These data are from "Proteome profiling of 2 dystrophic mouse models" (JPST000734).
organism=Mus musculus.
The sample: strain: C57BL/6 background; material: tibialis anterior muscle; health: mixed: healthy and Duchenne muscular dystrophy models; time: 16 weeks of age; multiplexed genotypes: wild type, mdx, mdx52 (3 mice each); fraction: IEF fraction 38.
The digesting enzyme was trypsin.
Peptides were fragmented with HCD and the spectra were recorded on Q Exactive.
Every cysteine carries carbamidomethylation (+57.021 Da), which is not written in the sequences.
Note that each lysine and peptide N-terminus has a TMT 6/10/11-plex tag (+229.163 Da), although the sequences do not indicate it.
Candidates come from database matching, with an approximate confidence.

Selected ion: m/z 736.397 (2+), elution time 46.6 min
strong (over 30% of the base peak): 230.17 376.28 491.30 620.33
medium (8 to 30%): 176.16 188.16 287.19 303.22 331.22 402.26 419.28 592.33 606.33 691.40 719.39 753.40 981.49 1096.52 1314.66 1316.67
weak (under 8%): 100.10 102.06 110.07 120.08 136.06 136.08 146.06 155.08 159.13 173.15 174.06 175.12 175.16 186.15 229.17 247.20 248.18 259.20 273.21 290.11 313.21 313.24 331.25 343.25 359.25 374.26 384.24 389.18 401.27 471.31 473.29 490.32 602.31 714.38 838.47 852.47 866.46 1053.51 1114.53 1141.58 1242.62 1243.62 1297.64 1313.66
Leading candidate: TAW[+31.9898]VFDDK
Certainty: good, 90%
Runners-up: none found
PTMs: dioxidation on W3
Calculated monoisotopic mass: 1470.7760 Da
Intensity explained: 72%
Cleavages seen: 7 of 7
Source protein: Eukaryotic translation initiation factor 2 subunit 1 (Eif2s1, Q6ZWX6)
Location: 134-141
Protein's organism: Mus musculus
Precursor neutral mass: 1470.779 Da
Peak identities: 120.08 immonium F; 230.17 whole tag; 290.11 internal AW[+31.9898]; 303.22 a_1; 331.22 b_1; 359.25 y_1-NH3; 374.26 a_2; 376.28 y_1; 384.24 b_2-H2O; 389.18 internal AW[+31.9898]V; 402.26 b_2; 473.29 y_2-H2O; 491.30 y_2; 592.33 a_3; 602.31 b_3-H2O; 606.33 y_3; 620.33 b_3; 691.40 a_4; 719.39 b_4; 753.40 y_4; 838.47 a_5; 852.47 y_5; 866.46 b_5; 981.49 b_6; 1053.51 y_6-NH3; 1096.52 b_7; 1141.58 y_7